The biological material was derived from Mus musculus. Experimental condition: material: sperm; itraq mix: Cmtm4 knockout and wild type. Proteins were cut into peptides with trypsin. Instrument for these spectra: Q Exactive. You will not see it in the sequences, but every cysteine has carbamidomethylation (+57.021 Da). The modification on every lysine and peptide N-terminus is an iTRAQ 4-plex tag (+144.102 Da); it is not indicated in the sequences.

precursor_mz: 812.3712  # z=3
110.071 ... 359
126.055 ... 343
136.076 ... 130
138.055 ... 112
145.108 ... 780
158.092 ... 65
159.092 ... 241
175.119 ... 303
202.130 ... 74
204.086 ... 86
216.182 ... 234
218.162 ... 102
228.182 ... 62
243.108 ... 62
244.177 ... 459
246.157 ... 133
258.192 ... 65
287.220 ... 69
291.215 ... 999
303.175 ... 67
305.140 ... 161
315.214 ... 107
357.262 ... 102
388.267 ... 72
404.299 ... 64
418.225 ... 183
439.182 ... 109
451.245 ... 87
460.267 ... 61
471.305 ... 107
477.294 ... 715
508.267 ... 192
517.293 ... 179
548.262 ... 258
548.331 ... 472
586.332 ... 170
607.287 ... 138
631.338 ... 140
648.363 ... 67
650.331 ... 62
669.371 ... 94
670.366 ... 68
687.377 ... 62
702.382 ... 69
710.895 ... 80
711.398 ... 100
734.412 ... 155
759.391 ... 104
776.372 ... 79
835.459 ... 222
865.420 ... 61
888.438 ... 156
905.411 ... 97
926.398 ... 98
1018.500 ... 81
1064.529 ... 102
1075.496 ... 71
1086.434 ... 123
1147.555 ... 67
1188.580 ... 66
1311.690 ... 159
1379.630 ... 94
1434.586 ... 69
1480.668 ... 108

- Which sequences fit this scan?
  1. CLVNQEIPNHCSSEDFWR: very strong

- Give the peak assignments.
  110.071 imm(H)
145.108 whole tag
158.092 y1-NH3
159.092 imm(W)
175.119 y1
305.140 b1
418.225 b2
508.267 y3
517.293 b3
631.338 b4
759.391 b5
888.438 b6
926.398 y7
1086.434 y8
1434.586 y11

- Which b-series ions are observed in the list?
  b1, b2, b3, b4, b5 and b6.